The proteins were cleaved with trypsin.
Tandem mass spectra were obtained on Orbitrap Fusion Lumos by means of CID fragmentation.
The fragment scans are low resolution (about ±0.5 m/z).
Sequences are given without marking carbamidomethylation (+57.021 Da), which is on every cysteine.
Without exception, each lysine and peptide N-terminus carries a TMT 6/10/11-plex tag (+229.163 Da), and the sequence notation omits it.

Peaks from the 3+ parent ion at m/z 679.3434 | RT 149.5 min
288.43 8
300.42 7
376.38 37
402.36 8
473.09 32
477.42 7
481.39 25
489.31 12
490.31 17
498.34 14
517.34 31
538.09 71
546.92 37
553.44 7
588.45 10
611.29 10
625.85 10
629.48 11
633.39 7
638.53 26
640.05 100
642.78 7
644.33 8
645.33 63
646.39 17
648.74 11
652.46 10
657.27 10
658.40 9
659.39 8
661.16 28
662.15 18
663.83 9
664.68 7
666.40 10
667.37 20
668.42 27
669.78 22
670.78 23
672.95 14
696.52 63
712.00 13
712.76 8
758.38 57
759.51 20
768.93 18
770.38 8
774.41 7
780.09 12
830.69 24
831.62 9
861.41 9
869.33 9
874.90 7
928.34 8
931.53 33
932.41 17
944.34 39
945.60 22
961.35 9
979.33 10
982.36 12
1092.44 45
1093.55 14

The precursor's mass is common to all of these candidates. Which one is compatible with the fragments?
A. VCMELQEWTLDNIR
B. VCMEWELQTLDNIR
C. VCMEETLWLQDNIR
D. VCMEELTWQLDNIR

C (VCMEETLWLQDNIR). b and y ion matches: 6 for A, 6 for B, 12 for C and 10 for D.

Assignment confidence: 99%
Fragment annotation: 402.36 -> y3, 473.09 -> y7²⁺, 489.31 -> b2, 517.34 -> y4, 546.92 -> b7²⁺, 640.05 -> b8²⁺, 644.33 -> y10²⁺, 645.33 -> y5, 646.39 -> y5 13C, 696.52 -> b9²⁺, 758.38 -> y6, 759.51 -> y6 13C, 774.41 -> y12²⁺, 874.90 -> b12²⁺, 931.53 -> b13²⁺, 944.34 -> y7, 961.35 -> b6-H2O, 979.33 -> b6, 1092.44 -> b7, 1093.55 -> b7 13C